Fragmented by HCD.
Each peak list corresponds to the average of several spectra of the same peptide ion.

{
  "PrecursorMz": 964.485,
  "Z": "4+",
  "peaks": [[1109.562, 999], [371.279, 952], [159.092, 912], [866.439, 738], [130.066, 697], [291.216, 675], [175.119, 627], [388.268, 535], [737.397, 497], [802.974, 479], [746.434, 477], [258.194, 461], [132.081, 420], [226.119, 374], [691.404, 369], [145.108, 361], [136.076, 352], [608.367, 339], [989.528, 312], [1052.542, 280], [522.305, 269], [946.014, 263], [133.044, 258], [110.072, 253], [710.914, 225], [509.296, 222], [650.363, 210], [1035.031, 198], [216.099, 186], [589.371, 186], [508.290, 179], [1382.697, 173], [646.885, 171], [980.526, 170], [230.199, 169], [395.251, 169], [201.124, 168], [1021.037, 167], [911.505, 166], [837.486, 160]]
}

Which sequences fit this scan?
  [iTRAQ4plex]-LHGGVTPVK[iTRAQ4plex]DQALC[Carbamidomethyl]GSC[Carbamidomethyl]WAFSSVGSVESQYAIR (0.99)

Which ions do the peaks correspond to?
175.119 -> y1, 522.305 -> y4, 650.363 -> y5, 737.397 -> y6, 866.439 -> y7, 1052.542 -> y9, 1109.562 -> y10, 1382.697 -> y13, 258.194 -> b1, 395.251 -> b2, 509.296 -> b4, 608.367 -> b5, 589.371 -> b9++, 646.885 -> b10++, 710.914 -> b11++, 746.434 -> b12++, 802.974 -> b13++, 911.505 -> b15++, 1035.031 -> b17++, 691.404 -> b6-H2O, 946.014 -> b16-H2O++, 230.199 -> a1, 201.124 -> VT internal, 216.099 -> SQ internal, 110.072 -> Imm-H, 133.044 -> Imm-C(cam), 136.076 -> Imm-Y, 159.092 -> Imm-W, 145.108 -> whole tag

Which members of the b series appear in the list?
b1, b2, b4, b5, b9, b10, b11, b12, b13, b15 and b17.

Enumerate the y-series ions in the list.
y1, y4, y5, y6, y7, y9, y10 and y13.

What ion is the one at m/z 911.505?
m/z 911.505, ion b15++, the first 15 residues (LHGGVTPVKDQALCG), charge 2+.

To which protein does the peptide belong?
Falcipain-3 (FP3, Q8IIL0), residues 277 to 309.